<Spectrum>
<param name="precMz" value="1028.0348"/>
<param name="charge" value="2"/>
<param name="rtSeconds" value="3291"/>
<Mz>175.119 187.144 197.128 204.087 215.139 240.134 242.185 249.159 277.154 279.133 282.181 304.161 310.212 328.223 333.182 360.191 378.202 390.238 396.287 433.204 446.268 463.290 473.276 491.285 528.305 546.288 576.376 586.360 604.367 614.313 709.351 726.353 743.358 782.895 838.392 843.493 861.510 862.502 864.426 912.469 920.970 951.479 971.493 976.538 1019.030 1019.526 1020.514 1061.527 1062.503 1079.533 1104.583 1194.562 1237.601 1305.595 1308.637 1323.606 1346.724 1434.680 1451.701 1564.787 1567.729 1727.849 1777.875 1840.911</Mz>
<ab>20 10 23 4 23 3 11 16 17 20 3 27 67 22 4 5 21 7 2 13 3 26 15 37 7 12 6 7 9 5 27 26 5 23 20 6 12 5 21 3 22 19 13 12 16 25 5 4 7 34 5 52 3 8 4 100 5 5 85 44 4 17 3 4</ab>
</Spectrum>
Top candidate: ITLYLKEDQLEYLEER
How sure: very strong
Modified residues: none | Formula: C93H147N21O31 | Theoretical neutral mass: 2054.0572 Da | Share of listed intensity explained: 92% | Stretches of unproven order: none
Fragment ions: 175.119 [y1], 304.161 [y2], 433.204 [y3], 546.288 [y4], 709.351 [y5], 838.392 [y6], 951.479 [y7], 1079.533 [y8], 1194.562 [y9], 1323.606 [y10], 1451.701 [y11], 726.353 [y11++], 1564.787 [y12], 782.895 [y12++], 1727.849 [y13], 864.426 [y13++], 920.970 [y14++], 971.493 [y15++], 215.139 [b2], 328.223 [b3], 491.285 [b4], 604.367 [b5], 861.510 [b7], 976.538 [b8], 1104.583 [b9], 1346.724 [b11], 1061.527 [y8-H2O], 1062.503 [y8-NH3], 1305.595 [y10-H2O], 1434.680 [y11-NH3], 197.128 [b2-H2O], 310.212 [b3-H2O], 473.276 [b4-H2O], 586.360 [b5-H2O], 843.493 [b7-H2O], 187.144 [a2], 463.290 [a4], 576.376 [a5], 1019.030 [precursor-H2O++], 1019.526 [precursor-NH3++], 242.185 [LK internal], 249.159 [LY-CO internal], 277.154 [LY internal], 360.191 [TLY-H2O internal], 378.202 [TLY internal], 390.238 [LYL internal]

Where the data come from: Enzyme: trypsin. MS used: Q Exactive HF.